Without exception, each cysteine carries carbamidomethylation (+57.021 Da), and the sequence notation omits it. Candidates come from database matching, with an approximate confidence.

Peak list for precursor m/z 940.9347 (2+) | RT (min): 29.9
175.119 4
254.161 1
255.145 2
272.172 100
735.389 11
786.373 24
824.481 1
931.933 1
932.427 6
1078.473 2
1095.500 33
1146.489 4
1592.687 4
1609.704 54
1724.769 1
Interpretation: RHNIVDMNDPSQSDPR
Probability correct: 0.90
Elemental formula: C75H121N27O28S
Precursor mass error: -2.5 ppm
Matched intensity: 100%
Bonds covered: 5 of 15
Protein match: Succinate--CoA ligase [ADP-forming] subunit beta (sucC, A0ABX6EIR5)
Residues whose order the peaks leave open: H2-D6, M7-D9, P10-D14
Labelled peaks:
175.119 y1+ +R
272.172 y2+ +P
786.373 y7+
1146.489 y10+ +MND
1724.769 y15+
735.389 b6+
1095.500 b9+ +MND
1609.704 b14+
254.161 y2-H2O+
255.145 y2-NH3+
1078.473 b9-NH3+
1592.687 b14-NH3+
931.933 prec-H2O++
932.427 prec-NH3++

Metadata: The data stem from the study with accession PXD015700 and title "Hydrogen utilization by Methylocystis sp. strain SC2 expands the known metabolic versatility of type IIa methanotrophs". The sample under study is from Methylocystis hydrogenophila. Experimental condition: strain: SC2; material: cells. Cleaved with trypsin. Mass spectrometer used: Q Exactive.